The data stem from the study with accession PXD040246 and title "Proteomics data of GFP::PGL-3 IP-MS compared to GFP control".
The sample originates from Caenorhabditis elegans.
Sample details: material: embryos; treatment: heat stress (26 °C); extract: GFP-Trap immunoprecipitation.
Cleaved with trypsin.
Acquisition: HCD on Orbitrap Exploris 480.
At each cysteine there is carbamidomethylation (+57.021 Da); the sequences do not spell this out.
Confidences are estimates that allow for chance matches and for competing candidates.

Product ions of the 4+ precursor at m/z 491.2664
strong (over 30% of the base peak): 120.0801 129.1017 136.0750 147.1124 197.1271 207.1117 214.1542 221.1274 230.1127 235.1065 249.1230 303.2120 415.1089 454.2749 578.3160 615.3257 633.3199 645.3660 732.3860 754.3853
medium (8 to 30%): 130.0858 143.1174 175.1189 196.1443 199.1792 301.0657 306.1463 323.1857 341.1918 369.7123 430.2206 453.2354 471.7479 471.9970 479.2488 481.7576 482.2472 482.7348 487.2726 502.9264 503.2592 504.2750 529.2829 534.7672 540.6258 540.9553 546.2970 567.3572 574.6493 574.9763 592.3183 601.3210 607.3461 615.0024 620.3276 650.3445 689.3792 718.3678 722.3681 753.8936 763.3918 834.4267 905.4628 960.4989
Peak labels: 120.0801 [immonium F]; 578.3160 [y15^3]; 147.1124 [y1]; 230.1127 [b2]; 129.1017 [y1-H2O]; 503.2592 [y13^3 13C]; 753.8936 [y13^2]; 502.9264 [y13^3]; 130.0858 [y1-NH3]; 479.2488 [y12^3]; 430.2206 [y7^2]; 722.3681 [y6]; 540.9553 [y14^3 13C]; 540.6258 [y14^3]; 718.3678 [y12^2]; 592.3183 [y10^2]; 607.3461 [y5]
Possible identities:
- TQLIAHDKPVHDIEFAK, 0.99
Formula: C89H140N24O26
Precursor error: -0.3 ppm
Matched intensity: 25%
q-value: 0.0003
Measured neutral mass: 1961.036 Da
Order not fixed by the main ion series: T1-Q2, H6-D7, K8-V10, I13-A16